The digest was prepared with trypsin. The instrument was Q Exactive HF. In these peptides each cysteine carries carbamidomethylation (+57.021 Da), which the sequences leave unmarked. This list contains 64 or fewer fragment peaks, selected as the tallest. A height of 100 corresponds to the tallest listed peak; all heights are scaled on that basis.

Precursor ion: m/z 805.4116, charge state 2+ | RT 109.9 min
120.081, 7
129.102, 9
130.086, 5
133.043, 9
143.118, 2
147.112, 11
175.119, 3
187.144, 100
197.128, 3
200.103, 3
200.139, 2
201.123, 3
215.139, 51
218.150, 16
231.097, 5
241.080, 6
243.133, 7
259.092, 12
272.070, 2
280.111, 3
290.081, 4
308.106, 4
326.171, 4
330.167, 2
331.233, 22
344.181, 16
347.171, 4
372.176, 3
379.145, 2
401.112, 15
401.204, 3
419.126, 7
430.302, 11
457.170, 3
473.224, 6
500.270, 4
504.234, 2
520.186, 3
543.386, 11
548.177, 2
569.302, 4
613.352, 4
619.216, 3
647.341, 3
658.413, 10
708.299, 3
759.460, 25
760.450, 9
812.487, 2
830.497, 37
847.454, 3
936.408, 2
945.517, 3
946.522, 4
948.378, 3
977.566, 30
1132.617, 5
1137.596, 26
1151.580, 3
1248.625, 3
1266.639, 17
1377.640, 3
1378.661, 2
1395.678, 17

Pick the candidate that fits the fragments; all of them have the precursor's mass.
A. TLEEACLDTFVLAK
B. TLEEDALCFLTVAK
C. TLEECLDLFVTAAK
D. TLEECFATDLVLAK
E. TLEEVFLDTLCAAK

TLEECFATDLVLAK, candidate D. Matched b and y ions stand at 11 for A, 9 for B, 10 for C, 16 for D and 9 for E.

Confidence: 99%
Identified fragments: 187.144 = a_2, 215.139 = b_2, 830.497 = y_8, 977.566 = y_9, 1137.596 = y_10, 759.460 = y_7, 331.233 = y_3, 1266.639 = y_11, 1395.678 = y_12, 344.181 = b_3, 218.150 = y_2, 401.112 = internal-EEC-H2O, 259.092 = internal-EE, 543.386 = y_5, 147.112 = y_1, 430.302 = y_4, 658.413 = y_6, 129.102 = y_1-H2O, 133.043 = imm C(cam), 419.126 = internal-EEC, 120.081 = imm F, 243.133 = internal-LE, 473.224 = b_4, 241.080 = internal-EE-H2O, 130.086 = y_1-NH3, 231.097 = internal-EE-CO, 326.171 = b_3-H2O, 308.106 = internal-CF, 290.081 = internal-EC, 569.302 = y_10++, 1248.625 = y_11-H2O, 280.111 = internal-CF-CO, 401.204 = internal-ATDL, 372.176 = internal-LEE, 201.123 = y_2-NH3, 197.128 = b_2-H2O, 330.167 = internal-TDL, 1378.661 = y_12-NH3, 379.145 = internal-CFA, 812.487 = y_8-H2O, 200.139 = y_2-H2O, 272.070 = internal-EC-H2O